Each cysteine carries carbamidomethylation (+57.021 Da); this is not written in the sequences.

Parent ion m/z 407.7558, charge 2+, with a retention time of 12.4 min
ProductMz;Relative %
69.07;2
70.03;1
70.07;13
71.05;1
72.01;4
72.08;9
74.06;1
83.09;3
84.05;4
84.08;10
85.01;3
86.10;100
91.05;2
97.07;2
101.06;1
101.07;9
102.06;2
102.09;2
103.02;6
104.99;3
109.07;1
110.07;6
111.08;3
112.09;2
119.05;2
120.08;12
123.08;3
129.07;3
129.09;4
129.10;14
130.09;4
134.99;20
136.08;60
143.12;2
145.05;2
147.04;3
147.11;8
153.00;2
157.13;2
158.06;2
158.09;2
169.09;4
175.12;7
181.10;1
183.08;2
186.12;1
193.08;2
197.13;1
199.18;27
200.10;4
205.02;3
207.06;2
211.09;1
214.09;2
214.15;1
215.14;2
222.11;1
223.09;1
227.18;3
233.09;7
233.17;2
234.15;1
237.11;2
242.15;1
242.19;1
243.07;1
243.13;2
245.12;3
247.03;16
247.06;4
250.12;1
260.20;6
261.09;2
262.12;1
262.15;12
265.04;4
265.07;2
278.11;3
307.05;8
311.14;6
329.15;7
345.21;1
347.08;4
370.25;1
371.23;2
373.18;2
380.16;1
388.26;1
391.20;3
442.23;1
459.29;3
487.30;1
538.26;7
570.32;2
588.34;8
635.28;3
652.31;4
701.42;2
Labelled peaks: 84.05 imm. E-H2O; 84.08 imm. K-NH3; 86.10 imm. L/I; 101.07 imm. Q; 102.06 imm. E; 129.10 y1-H2O; 130.09 y1-NH3; 147.11 y1; 199.18 a2; 227.18 b2; 242.19 y2-H2O; 260.20 y2; 311.14 internal EAQ-H2O; 329.15 internal EAQ; 370.25 y3-H2O; 371.23 y3-NH3; 388.26 y3; 442.23 internal IEAQ; 459.29 y4; 570.32 y5-H2O; 588.34 y5; 701.42 y6
Top candidate: LIEAQLK
Probability correct: 99%
Precursor error: +1.3 ppm
Explained intensity: 41%
Backbone bonds with an ion: 6 of 6
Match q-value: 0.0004
Protein match: Histidinol dehydrogenase (hisD, A0A0K2G8J1)
Observed mass: 813.497 Da
Stretches of unproven order: none

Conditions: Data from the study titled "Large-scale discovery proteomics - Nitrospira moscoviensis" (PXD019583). The sample derives from Nitrospira moscoviensis. Experimental condition: strain: M-1; genome: NZ_CP011801.1; material: cells; medium: NOB mineral salts medium with nitrite; setting: membrane bioreactor, steady state; extract: membrane protein fraction (DDM solubilised). Digestion protease: trypsin. The measurements were made on Q Exactive.